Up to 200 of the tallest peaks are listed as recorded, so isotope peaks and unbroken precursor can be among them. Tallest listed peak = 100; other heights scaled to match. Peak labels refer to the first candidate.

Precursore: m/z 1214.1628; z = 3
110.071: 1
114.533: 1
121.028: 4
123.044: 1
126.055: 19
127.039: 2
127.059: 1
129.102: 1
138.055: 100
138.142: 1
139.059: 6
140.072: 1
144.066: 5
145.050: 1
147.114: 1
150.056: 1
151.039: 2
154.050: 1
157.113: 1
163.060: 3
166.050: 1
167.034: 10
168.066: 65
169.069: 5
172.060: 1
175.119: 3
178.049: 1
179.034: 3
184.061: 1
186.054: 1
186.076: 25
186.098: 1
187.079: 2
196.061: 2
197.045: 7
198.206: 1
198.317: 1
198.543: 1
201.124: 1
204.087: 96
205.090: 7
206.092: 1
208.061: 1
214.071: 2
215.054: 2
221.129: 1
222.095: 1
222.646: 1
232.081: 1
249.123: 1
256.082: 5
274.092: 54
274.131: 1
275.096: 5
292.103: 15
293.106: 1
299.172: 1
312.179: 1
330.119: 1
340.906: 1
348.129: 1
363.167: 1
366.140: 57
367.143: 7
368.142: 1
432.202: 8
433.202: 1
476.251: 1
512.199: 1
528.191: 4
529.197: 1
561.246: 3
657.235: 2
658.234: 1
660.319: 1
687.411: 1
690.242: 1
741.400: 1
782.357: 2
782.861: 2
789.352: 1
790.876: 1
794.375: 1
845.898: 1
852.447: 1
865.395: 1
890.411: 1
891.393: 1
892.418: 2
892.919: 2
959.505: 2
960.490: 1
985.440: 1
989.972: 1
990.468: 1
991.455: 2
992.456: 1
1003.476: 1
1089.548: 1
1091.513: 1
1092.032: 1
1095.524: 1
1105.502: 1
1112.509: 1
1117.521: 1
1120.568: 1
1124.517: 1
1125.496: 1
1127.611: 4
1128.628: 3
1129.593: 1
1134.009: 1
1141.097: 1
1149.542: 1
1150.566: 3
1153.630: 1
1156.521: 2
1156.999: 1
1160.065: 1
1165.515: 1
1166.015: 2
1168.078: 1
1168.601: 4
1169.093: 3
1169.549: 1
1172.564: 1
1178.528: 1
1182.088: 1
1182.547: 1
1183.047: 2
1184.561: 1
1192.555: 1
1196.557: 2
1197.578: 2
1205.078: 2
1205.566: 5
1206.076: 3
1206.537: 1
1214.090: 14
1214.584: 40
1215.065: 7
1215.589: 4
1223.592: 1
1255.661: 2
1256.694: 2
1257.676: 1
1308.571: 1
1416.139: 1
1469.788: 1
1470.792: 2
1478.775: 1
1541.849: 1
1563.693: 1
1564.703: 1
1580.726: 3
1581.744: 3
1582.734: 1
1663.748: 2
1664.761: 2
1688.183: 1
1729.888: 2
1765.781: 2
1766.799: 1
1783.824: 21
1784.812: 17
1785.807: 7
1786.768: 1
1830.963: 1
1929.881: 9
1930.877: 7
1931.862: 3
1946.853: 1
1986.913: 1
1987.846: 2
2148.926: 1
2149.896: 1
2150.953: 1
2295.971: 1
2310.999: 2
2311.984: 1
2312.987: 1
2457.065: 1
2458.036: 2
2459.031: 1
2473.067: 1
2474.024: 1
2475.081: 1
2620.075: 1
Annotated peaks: 138.055 HexNAc fragment oxonium | 139.059 HexNAc fragment oxonium isotope | 144.066 HexNAc fragment oxonium | 168.066 HexNAc-2H2O oxonium | 169.069 HexNAc-2H2O oxonium isotope | 175.119 y1 | 186.076 HexNAc-H2O oxonium | 187.079 HexNAc-H2O oxonium isotope | 204.087 HexNAc oxonium | 205.090 HexNAc oxonium isotope | 206.092 HexNAc oxonium 2nd isotope | 274.092 NeuAc-H2O oxonium | 275.096 NeuAc-H2O oxonium isotope | 292.103 NeuAc oxonium | 293.106 NeuAc oxonium isotope | 363.167 b3 | 366.140 HexHexNAc oxonium | 367.143 HexHexNAc oxonium isotope | 432.202 y3 | 433.202 y3 isotope | 512.199 HexHexNAcFuc oxonium | 528.191 Hex2HexNAc oxonium | 529.197 Hex2HexNAc oxonium isotope | 561.246 y4 | 657.235 HexHexNAcNeuAc oxonium | 658.234 HexHexNAcNeuAc oxonium isotope | 789.352 y6 | 790.876 Y0++ | 890.411 y7 | 892.418 Y1++ | 892.919 Y1++ isotope | 991.455 y8 | 992.456 y8 isotope | 1580.726 Y0 | 1783.824 Y1 | 1929.881 Y1+Fuc | 1930.877 Y1+Fuc isotope | 1986.913 Y2 | 2310.999 Y4 | 2311.984 Y4 isotope | 2312.987 Y4 2nd isotope
First choice: TFNLN(HexNAc4Hex5Fuc1NeuAc1)TTEVEPC(cam)R (confidence 90%)
Molecular formula: C145H234N24O81S | Monoisotopic mass: 3639.4650 Da | Precursor mass error: +0.4 ppm | Intensity explained: 64% | Order taken from the database: T1-N3, L4-N5, E8-V9, P11-C12

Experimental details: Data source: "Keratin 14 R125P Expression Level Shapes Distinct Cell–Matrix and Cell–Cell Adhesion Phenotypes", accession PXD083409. Organism of origin: Homo sapiens. Sample conditions: material: integrin adhesion complexes from keratinocytes; time: 72 h culture; extract: DTBP-crosslinked integrin adhesion complex isolation, in-gel trypsin digestion. Enzyme used for proteolysis: trypsin. MS/MS acquired on Q Exactive HF.